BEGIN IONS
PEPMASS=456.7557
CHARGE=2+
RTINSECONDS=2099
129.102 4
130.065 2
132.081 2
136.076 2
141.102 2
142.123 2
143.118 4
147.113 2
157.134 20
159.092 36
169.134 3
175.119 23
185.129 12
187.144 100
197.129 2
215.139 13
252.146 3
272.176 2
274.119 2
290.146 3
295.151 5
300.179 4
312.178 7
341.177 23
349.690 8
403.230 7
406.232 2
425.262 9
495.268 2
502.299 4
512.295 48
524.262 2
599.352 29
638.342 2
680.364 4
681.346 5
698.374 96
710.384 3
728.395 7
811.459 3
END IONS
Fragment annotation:
mz,ion
175.119,y(1)
312.178,y(2)
425.262,y(3)
512.295,y(4)
698.374,y(5)
349.690,y(5)++
811.459,y(6)
406.232,y(6)++
215.139,b(2)
295.151,y(2)-NH3
495.268,y(4)-NH3
680.364,y(5)-H2O
681.346,y(5)-NH3
341.177,y(5)-NH3++
197.129,b(2)-H2O
187.144,a(2)
274.119,int(WS)
524.262,int(WSIH)
159.092,immonium W
Match: TLWSIHR [99%]
Modifications: none
Chemical formula: C42H65N13O10
Calculated monoisotopic mass: 911.4977 Da
Mass error: -1.0 ppm
Matched intensity: 77%
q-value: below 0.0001
From protein: ATP synthase subunit beta (atpD, A0AA86AK08)
Observed mass: 911.497 Da
Probable second peptide in the scan: ALEPVLDR (2+, m/z 456.76): b(2) 185.129, y(2) 290.146, y(3) 403.230, y(4) 502.299, y(5) 599.352, y(6) 728.395

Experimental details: Species in the dataset: Sulfurospirillum multivorans and Sulfurospirillum cavolei NBRC 109482. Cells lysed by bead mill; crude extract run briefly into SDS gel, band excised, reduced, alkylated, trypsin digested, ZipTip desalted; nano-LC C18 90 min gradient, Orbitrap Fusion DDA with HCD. Experimental condition: material: cells; extract: crude extract, short SDS gel cleanup. Cleavage enzyme: trypsin. Which instrument and fragmentation? Orbitrap Fusion and HCD.